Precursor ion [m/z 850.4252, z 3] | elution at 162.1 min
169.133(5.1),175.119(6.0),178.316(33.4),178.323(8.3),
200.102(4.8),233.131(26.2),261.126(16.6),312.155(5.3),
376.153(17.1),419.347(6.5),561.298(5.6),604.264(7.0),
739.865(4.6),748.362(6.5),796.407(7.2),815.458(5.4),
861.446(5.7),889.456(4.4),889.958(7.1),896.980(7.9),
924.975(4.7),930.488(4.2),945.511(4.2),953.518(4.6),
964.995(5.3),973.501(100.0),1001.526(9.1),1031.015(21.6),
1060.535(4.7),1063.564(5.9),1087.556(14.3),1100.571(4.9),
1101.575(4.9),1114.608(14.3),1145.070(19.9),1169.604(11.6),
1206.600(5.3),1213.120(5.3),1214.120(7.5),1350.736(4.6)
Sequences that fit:
#1 M(+15.99)LDLDPASVLFVGDDLRDIESGR - confident, 99%
Explained intensity: 63%; Backbone bonds with an ion: 12 of 22; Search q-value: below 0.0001
Marked peaks:
169.133(5.1) unknown,175.119(6.0) y1,178.316(33.4) unknown,178.323(8.3) unknown,
200.102(4.8) unknown,233.131(26.2) a2,261.126(16.6) b2,312.155(5.3) b3-CH4SO,
376.153(17.1) b3,419.347(6.5) unknown,561.298(5.6) y5,604.264(7.0) b5,
739.865(4.6) y13++,748.362(6.5) unknown,796.407(7.2) y14++,815.458(5.4) unknown,
861.446(5.7) unknown,889.456(4.4) y16++,889.958(7.1) y16++ isotope,896.980(7.9) unknown,
924.975(4.7) y17++,930.488(4.2) unknown,945.511(4.2) y8,953.518(4.6) unknown,
964.995(5.3) y18-NH3++,973.501(100.0) y18++,1001.526(9.1) unknown,1031.015(21.6) y19++,
1060.535(4.7) y9,1063.564(5.9) unknown,1087.556(14.3) y20++,1100.571(4.9) unknown,
1101.575(4.9) unknown,1114.608(14.3) unknown,1145.070(19.9) y21++,1169.604(11.6) unknown,
1206.600(5.3) unknown,1213.120(5.3) unknown,1214.120(7.5) unknown,1350.736(4.6) unknown

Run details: Recorded for this sample: organism: Homo sapiens; method: Orbitrap Fusion Lumos, trypsin digest, EThcD. Protein cleavage by trypsin. The fragments were produced by HCD.